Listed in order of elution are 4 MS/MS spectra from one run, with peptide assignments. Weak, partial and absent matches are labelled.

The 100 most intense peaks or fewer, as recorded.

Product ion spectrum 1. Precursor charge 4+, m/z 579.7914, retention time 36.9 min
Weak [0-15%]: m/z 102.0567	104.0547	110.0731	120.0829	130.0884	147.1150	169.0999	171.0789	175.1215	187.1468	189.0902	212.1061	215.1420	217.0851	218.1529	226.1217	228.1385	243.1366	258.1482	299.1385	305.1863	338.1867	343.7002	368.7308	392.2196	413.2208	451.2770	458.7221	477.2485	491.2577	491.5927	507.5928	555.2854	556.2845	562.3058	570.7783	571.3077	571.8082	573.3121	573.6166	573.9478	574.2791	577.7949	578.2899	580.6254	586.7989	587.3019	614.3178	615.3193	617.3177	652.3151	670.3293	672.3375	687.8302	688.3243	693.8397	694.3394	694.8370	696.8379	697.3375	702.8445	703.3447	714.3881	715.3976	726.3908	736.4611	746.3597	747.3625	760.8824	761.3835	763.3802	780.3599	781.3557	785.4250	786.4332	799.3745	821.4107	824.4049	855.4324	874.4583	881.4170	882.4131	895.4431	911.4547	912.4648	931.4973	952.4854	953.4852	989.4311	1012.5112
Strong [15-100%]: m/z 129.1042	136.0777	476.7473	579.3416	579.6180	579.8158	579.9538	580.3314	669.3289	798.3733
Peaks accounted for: 102.0567: E immonium, 104.0547: M immonium, 129.1042: y1-H2O, 130.0884: y1-NH3, 136.0777: Y immonium, 147.1150: y1, 218.1529: y2, 299.1385: internal-PNS, 305.1863: y3, 392.2196: y4, 555.2854: y5, 556.2845: y5 M+1, 577.7949: b10-H2O++, 586.7989: b10++, 587.3019: b10++ M+1, 617.3177: b5, 652.3151: b11++, 669.3289: y6, 670.3293: y6 M+1, 693.8397: b12-H2O++, 694.3394: b12-H2O++ M+1, 694.8370: b12-H2O++ M+2, 702.8445: b12++, 703.3447: b12++ M+1, 746.3597: b6, 747.3625: b6 M+1, 780.3599: y7-H2O, 798.3733: y7, 799.3745: y7 M+1, 874.4583: b7, 911.4547: y8, 912.4648: y8 M+1, 1012.5112: y9
Peptide: AREM[Oxidation]LEKPNSMTLENYSSAK at M+1 (almost certain, 99%)

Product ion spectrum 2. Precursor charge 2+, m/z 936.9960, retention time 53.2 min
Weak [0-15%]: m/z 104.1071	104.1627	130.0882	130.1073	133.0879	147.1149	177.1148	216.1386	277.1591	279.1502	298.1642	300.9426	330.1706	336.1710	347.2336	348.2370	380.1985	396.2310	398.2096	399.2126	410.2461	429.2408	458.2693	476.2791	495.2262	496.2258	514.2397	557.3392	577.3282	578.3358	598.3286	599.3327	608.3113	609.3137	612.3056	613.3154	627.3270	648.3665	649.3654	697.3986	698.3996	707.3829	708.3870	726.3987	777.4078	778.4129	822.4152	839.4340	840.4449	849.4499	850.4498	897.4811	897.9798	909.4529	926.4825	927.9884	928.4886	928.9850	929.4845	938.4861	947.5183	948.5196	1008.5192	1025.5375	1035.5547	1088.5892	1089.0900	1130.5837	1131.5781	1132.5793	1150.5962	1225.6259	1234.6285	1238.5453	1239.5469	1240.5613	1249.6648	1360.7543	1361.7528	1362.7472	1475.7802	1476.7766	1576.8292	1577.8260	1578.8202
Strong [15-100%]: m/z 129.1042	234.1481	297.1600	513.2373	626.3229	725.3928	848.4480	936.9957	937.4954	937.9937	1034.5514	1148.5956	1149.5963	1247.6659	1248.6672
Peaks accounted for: 129.1042: y1-H2O, 130.0882: y1-NH3, 130.1073: y1-H2O M+1, 147.1149: y1, 216.1386: y2-H2O, 234.1481: y2, 279.1502: b3-H2O, 297.1600: b3, 298.1642: b3 M+1, 330.1706: internal-TDL, 347.2336: y3, 348.2370: y3 M+1, 380.1985: b4-H2O, 398.2096: b4, 399.2126: b4 M+1, 429.2408: internal-TDLV, 458.2693: y4-H2O, 476.2791: y4, 495.2262: b5-H2O, 496.2258: b5-H2O M+1, 513.2373: b5, 514.2397: b5 M+1, 577.3282: y5, 578.3358: y5 M+1, 598.3286: a6, 599.3327: a6 M+1, 608.3113: b6-H2O, 609.3137: b6-H2O M+1, 626.3229: b6, 627.3270: b6 M+1, 648.3665: y6, 649.3654: y6 M+1, 697.3986: a7, 698.3996: a7 M+1, 707.3829: b7-H2O, 708.3870: b7-H2O M+1, 725.3928: b7, 726.3987: b7 M+1, 777.4078: y7, 778.4129: y7 M+1, 822.4152: b8-NH3, 839.4340: b8, 840.4449: b8 M+1, 848.4480: y8, 849.4499: y8 M+1, 850.4498: y8 M+2, 909.4529: b9-NH3, 927.9884: precursor-H2O++, 928.4886: precursor-NH3++, 928.9850: precursor-NH3++ M+1, 929.4845: precursor-NH3++ M+2, 936.9957: precursor++, 937.4954: precursor++ M+1, 937.9937: precursor++ M+2, 947.5183: y9, 948.5196: y9 M+1, 1008.5192: b10-NH3, 1025.5375: b10, 1034.5514: y10, 1035.5547: y10 M+1, 1130.5837: y11-H2O, 1131.5781: y11-NH3, 1132.5793: y11-NH3 M+1, 1148.5956: y11, 1149.5963: y11 M+1, 1150.5962: y11 M+2, 1225.6259: b12, 1247.6659: y12, 1248.6672: y12 M+1, 1249.6648: y12 M+2, 1360.7543: y13, 1361.7528: y13 M+1, 1362.7472: y13 M+2, 1475.7802: y14, 1476.7766: y14 M+1, 1576.8292: y15, 1577.8260: y15 M+1, 1578.8202: y15 M+2
Peptide: AN[Ammonia-loss]KTDLVNSVAEATELSK (more likely than not, 75%)

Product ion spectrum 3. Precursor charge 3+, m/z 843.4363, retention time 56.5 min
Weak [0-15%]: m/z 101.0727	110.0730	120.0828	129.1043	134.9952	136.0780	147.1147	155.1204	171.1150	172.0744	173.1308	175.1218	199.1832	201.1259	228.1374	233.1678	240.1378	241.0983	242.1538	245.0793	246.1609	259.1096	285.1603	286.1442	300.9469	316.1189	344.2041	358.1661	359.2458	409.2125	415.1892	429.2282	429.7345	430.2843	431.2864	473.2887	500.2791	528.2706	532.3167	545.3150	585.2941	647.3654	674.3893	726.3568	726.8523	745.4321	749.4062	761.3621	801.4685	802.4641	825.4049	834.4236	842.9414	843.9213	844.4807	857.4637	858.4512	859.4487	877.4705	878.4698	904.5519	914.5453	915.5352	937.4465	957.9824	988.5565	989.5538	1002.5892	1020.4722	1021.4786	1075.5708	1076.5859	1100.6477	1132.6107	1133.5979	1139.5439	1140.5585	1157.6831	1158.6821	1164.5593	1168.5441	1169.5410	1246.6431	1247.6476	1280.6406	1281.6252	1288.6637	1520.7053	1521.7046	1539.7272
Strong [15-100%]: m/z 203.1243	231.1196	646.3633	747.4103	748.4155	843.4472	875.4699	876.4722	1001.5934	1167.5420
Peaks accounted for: 101.0727: Q immonium, 110.0730: H immonium, 120.0828: F immonium, 136.0780: Y immonium, 172.0744: internal-NG, 173.1308: internal-SI-CO, 175.1218: y1, 201.1259: internal-SI, 203.1243: a2, 228.1374: internal-IN, 231.1196: b2, 241.0983: internal-NGS-H2O, 242.1538: internal-IQ, 246.1609: y2, 259.1096: internal-NGS, 285.1603: internal-ING, 344.2041: b3, 359.2458: y3, 429.2282: y8-H2O++, 430.2843: y4, 431.2864: y4 M+1, 545.3150: y5, 646.3633: y6, 647.3654: y6 M+1, 726.3568: b13++, 726.8523: b13++ M+1, 747.4103: y7, 748.4155: y7 M+1, 761.3621: b14-NH3++, 857.4637: y8-H2O, 858.4512: y8-NH3, 859.4487: y8-NH3 M+1, 875.4699: y8, 876.4722: y8 M+1, 877.4705: y8 M+2, 878.4698: y8 M+3, 988.5565: y9, 989.5538: y9 M+1, 1020.4722: b9, 1021.4786: b9 M+1, 1075.5708: y10, 1132.6107: y11, 1139.5439: a10, 1167.5420: b10, 1168.5441: b10 M+1, 1169.5410: b10 M+2, 1246.6431: y12, 1247.6476: y12 M+1, 1280.6406: b11, 1520.7053: b14-H2O, 1521.7046: b14-NH3
Peptide: VMLYFHDGGFINGSIQTTDALAR at M+2 (almost certain, 98%)

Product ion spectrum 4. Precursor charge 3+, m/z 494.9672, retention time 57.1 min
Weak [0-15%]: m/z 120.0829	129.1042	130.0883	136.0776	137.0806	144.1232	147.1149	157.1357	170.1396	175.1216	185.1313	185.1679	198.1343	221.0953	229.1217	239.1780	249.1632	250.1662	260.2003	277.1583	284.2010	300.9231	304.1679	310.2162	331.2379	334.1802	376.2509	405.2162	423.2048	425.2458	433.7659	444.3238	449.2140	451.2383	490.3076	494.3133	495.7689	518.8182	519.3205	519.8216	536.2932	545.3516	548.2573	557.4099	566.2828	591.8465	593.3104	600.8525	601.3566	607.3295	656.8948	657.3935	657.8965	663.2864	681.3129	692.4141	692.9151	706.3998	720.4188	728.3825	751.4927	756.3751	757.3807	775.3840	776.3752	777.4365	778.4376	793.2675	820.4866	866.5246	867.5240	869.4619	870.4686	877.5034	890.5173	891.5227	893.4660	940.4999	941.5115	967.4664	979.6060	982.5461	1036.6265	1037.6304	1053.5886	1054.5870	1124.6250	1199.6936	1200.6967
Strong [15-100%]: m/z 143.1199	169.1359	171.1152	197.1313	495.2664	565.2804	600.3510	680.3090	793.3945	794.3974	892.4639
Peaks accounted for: 129.1042: y1-H2O, 130.0883: y1-NH3, 136.0776: Y immonium, 137.0806: Y immonium M+1, 143.1199: a2, 144.1232: a2 M+1, 147.1149: y1, 171.1152: b2, 260.2003: y2, 284.2010: b3, 331.2379: y3, 334.1802: internal-LYG, 376.2509: y6++, 405.2162: internal-ALYG, 423.2048: internal-IDH[Carbamidomethyl], 433.7659: y7++, 444.3238: y4, 490.3076: y8++, 518.8182: y9++, 519.3205: y9++ M+1, 519.8216: y9++ M+2, 536.2932: internal-IDH[Carbamidomethyl]L, 557.4099: y5, 600.3510: y10++, 600.8525: y10++ M+1, 601.3566: y10++ M+2, 656.8948: y11++, 657.3935: y11++ M+1, 657.8965: y11++ M+2, 692.4141: y12++, 692.9151: y12++ M+1, 751.4927: y6, 866.5246: y7, 867.5240: y7 M+1, 979.6060: y8, 1036.6265: y9, 1037.6304: y9 M+1, 1199.6936: y10, 1200.6967: y10 M+1
Peptide: VALYGIDH[Carbamidomethyl]LIALK (more likely than not, 75%)

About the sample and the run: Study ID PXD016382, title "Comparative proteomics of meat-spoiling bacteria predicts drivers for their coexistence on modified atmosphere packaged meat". Enzymatic digestion was performed using trypsin. Instrument and fragmentation method: Q Exactive HF-X, HCD.